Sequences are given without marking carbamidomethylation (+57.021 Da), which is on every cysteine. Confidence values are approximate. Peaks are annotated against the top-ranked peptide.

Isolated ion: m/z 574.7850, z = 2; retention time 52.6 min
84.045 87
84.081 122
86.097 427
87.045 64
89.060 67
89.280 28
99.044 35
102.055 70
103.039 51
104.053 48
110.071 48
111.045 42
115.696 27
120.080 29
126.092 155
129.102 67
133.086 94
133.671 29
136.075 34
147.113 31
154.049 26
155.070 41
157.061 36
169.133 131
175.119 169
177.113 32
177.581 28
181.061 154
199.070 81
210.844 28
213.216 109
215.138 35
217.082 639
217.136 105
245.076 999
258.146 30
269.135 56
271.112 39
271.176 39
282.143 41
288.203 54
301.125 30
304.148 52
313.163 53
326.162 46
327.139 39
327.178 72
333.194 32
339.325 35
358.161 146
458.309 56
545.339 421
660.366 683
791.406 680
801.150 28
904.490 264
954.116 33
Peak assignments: 84.05 is Imm-E-H2O, 86.10 is Imm-L/I, 102.06 is Imm-E, 104.05 is Imm-M, 126.09 is Imm-K(ac)-NH3, 175.12 is y1, 217.08 is a2, 245.08 is b2, 258.15 is int SK[+42.0106], 271.18 is y2-NH3, 288.20 is y2, 358.16 is b3, 458.31 is y3, 545.34 is y4, 660.37 is y5, 791.41 is y6, 904.49 is y7
Interpretation: DELMDSK[+42.0106]LR [0.99]
Mods: acetylation on K7
Formula: C47H81N13O18S
Matched intensity: 70%
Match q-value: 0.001
Protein match: Vesicle-associated membrane protein-associated protein A (VAPA, Q9P0L0)
Location: 119-127
Taxon: Homo sapiens
Termini: one end was not made by the enzyme

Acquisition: Taxon: Homo sapiens. Experimental condition: strain: SGBS; material: differentiating adipocytes (cells); treatment: adipogenic differentiation; extract: acetyl-lysine immunoaffinity enriched peptides. Enzyme: trypsin. Instrument of acquisition: Q Exactive HF.